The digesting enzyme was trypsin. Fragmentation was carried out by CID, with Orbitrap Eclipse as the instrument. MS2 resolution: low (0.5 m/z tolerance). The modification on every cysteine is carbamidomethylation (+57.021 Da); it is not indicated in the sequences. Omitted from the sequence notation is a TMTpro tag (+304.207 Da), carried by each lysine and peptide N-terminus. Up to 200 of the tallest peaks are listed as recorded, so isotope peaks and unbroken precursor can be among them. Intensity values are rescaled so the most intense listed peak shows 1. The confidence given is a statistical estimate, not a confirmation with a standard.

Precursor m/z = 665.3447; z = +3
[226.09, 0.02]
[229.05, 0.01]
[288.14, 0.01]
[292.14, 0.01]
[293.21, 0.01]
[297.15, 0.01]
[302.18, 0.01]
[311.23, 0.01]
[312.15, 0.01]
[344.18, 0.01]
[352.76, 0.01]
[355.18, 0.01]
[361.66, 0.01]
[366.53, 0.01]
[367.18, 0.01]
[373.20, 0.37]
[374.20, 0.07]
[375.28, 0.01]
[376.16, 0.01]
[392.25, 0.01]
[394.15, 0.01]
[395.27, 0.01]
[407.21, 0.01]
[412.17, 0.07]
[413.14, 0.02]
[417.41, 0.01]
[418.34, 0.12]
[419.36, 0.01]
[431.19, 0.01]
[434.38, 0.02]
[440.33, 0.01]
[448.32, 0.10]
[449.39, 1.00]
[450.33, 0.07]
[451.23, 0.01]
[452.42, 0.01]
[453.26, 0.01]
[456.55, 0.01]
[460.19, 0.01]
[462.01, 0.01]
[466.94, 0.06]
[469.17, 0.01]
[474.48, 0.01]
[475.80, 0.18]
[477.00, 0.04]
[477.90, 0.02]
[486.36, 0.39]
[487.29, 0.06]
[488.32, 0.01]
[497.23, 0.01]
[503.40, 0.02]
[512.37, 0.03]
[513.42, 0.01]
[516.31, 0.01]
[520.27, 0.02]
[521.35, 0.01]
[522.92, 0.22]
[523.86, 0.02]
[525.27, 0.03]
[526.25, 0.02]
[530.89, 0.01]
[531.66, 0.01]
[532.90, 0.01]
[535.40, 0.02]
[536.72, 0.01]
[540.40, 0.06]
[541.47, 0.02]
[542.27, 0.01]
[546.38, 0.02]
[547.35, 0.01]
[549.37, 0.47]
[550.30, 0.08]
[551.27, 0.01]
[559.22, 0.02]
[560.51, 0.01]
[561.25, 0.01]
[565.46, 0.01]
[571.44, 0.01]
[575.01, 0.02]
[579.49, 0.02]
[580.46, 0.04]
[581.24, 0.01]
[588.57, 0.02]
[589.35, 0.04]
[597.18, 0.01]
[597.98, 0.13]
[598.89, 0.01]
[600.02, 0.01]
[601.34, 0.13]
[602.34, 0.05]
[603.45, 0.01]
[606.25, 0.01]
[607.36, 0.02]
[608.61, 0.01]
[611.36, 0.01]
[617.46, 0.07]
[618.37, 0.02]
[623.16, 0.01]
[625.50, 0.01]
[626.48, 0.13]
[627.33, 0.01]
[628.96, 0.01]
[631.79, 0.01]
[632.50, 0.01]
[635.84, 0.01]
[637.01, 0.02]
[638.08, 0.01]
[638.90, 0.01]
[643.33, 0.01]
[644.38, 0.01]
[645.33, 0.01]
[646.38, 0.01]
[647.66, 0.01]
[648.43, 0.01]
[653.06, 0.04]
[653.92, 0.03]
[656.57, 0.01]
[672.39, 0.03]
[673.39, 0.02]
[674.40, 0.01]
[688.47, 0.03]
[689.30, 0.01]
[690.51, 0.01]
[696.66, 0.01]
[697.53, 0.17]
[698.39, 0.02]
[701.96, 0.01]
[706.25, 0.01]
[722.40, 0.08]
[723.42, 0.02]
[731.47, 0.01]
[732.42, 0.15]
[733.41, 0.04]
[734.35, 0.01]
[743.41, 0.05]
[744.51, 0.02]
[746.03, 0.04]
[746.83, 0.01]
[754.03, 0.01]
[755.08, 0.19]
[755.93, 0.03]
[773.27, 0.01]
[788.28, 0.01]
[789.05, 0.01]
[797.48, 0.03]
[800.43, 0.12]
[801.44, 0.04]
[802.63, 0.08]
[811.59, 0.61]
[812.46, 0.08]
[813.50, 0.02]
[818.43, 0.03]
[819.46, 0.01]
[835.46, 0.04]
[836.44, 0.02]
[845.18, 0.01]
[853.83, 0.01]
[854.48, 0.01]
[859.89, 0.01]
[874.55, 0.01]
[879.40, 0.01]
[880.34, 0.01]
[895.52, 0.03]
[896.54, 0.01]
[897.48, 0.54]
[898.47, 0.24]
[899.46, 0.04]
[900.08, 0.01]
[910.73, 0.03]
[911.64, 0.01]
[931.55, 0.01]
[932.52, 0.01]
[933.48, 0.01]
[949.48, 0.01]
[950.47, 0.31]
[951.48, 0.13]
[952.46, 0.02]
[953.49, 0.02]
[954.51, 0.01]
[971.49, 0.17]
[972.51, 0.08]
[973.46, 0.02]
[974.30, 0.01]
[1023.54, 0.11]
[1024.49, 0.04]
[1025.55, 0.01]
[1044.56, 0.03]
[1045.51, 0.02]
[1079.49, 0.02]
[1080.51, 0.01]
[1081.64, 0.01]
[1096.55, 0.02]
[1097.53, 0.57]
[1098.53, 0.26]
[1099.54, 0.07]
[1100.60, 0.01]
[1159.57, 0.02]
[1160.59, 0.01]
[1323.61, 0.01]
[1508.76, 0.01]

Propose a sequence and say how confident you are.
SQSDLDFPGAADIPTR (confidence 0.99)

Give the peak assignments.
373.20 = y3+, 374.20 = y3+ 13C, 418.34 = b5++, 449.39 = y9++, 475.80 = b6++, 486.36 = y4+, 487.29 = y4+ 13C, 522.92 = y10++, 549.37 = b7++, 580.46 = y11++, 597.98 = b8++, 601.34 = y5+, 602.34 = y5+ 13C, 617.46 = b9-H2O++, 626.48 = b9++, 672.39 = y6+, 688.47 = b11-H2O++, 697.53 = b11++, 722.40 = b4+, 723.42 = b4+ 13C, 743.41 = y7+, 744.51 = y7+ 13C, 746.03 = b12-H2O++, 755.08 = b12++, 800.43 = y8+, 801.44 = y8+ 13C, 811.59 = b13++, 818.43 = b5-NH3+, 819.46 = b5-NH3+ 13C, 835.46 = b5+, 836.44 = b5+ 13C, 897.48 = y9+, 898.47 = y9+ 13C, 950.47 = b6+, 951.48 = b6+ 13C, 1044.56 = y10+, 1045.51 = y10+ 13C, 1097.53 = b7+, 1098.53 = b7+ 13C, 1159.57 = y11+, 1160.59 = y11+ 13C

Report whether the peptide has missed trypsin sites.
No missed sites.

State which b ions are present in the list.
b4, b5, b6, b7, b8, b9, b11, b12 and b13.

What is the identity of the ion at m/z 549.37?
That's b7++ at m/z 549.37, in other words the first 7 residues (SQSDLDF), charge 2+.

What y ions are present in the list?
y3, y4, y5, y6, y7, y8, y9, y10 and y11.